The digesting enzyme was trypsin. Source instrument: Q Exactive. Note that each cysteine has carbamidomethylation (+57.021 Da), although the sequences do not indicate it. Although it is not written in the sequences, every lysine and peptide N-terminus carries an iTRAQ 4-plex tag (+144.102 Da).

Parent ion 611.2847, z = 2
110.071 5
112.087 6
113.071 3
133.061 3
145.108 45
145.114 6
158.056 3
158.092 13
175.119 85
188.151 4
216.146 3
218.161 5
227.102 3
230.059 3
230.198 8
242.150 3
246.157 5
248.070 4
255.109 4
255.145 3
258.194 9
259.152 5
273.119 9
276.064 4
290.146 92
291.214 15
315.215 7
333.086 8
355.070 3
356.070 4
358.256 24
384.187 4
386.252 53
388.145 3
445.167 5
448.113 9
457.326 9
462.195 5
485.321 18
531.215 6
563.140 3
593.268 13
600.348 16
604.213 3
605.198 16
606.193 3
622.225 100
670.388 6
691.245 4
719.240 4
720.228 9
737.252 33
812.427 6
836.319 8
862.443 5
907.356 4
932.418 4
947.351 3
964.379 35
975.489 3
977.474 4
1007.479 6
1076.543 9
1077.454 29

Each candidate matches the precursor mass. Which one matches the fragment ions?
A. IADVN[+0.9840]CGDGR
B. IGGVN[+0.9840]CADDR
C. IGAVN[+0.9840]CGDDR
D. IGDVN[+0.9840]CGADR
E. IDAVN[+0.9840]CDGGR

C.

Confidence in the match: very high
Annotation: Imm-R-NH3 = 112.087, whole tag = 145.108, y1-NH3 = 158.092, y1 = 175.119, a1 = 230.198, int N[+0.9840]C-CO = 248.070, b1 = 258.194, y2-NH3 = 273.119, int N[+0.9840]C = 276.064, y2 = 290.146, b2 = 315.215, int N[+0.9840]CG = 333.086, a3 = 358.256, b3 = 386.252, y3-NH3 = 388.145, y4-NH3 = 445.167, int N[+0.9840]CGD = 448.113, a4 = 457.326, y4 = 462.195, b4 = 485.321, b5 = 600.348, y5-H2O = 604.213, y5-NH3 = 605.198, y5 = 622.225, y6-H2O = 719.240, y6-NH3 = 720.228, y6 = 737.252, y7 = 836.319, y8 = 907.356, b8 = 932.418, y9-NH3 = 947.351, y9 = 964.379